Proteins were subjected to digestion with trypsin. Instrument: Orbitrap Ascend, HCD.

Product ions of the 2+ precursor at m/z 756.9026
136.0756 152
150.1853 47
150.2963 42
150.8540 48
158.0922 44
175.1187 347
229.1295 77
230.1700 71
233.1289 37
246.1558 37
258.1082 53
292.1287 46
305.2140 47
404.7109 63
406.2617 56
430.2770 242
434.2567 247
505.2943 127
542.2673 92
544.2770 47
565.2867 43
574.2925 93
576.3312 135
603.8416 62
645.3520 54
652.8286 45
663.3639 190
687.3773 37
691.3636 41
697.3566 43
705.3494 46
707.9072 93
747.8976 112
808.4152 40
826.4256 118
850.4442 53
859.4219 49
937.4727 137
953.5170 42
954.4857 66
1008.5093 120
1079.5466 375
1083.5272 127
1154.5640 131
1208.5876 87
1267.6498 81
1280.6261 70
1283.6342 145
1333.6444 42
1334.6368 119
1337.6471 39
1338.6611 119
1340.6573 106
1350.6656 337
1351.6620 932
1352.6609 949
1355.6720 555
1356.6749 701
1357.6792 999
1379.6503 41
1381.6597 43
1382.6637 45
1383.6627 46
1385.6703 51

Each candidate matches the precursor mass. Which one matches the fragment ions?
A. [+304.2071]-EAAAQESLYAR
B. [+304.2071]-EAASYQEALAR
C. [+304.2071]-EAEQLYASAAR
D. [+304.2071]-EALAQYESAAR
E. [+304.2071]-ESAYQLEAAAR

Candidate B.

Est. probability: 99%
Assignments:
| m/z | ion |
|---|---|
| 175.1187 | y1 |
| 246.1558 | y2 |
| 430.2770 | y4 |
| 687.3773 | y6 |
| 850.4442 | y7 |
| 937.4727 | y8 |
| 1008.5093 | y9 |
| 1079.5466 | y10 |
| 434.2567 | b1 |
| 505.2943 | b2 |
| 576.3312 | b3 |
| 663.3639 | b4 |
| 826.4256 | b5 |
| 954.4857 | b6 |
| 1083.5272 | b7 |
| 1154.5640 | b8 |
| 1267.6498 | b9 |
| 158.0922 | y1-NH3 |
| 229.1295 | y2-NH3 |
| 645.3520 | b4-H2O |
| 808.4152 | b5-H2O |
| 406.2617 | a1 |
| 747.8976 | parent-H2O++ |
| 136.0756 | Y immonium |
| 305.2140 | whole tag |